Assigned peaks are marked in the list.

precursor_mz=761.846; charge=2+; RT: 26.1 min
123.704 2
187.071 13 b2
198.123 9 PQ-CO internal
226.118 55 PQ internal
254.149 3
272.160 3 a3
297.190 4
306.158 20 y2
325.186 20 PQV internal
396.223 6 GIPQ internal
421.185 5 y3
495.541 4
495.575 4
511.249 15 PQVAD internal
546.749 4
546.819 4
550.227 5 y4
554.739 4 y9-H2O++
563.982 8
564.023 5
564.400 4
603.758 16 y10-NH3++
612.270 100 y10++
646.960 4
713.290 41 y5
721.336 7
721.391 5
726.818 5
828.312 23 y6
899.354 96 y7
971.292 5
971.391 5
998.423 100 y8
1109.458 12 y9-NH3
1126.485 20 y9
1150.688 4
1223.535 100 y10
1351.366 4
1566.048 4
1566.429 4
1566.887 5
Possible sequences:
1) EGIPQVADYEDRM - confident
Modified residues: none
Molecular formula: C64H99N17O24S
Monoisotopic mass: 1521.6770 Da
Share of listed intensity explained: 87%
Cleavages seen: 10 of 12
From protein: Elongation factor 2 (SS50377_15477, V6LIQ4)
Order taken from the database: E1-G2, R12-M13

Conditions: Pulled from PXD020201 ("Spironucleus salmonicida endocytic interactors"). Sample species: Spironucleus salmonicida. Sample details: extract: native anti-HA co-immunoprecipitation eluate. Digest: trypsin. Spectra were acquired on Orbitrap Fusion Lumos.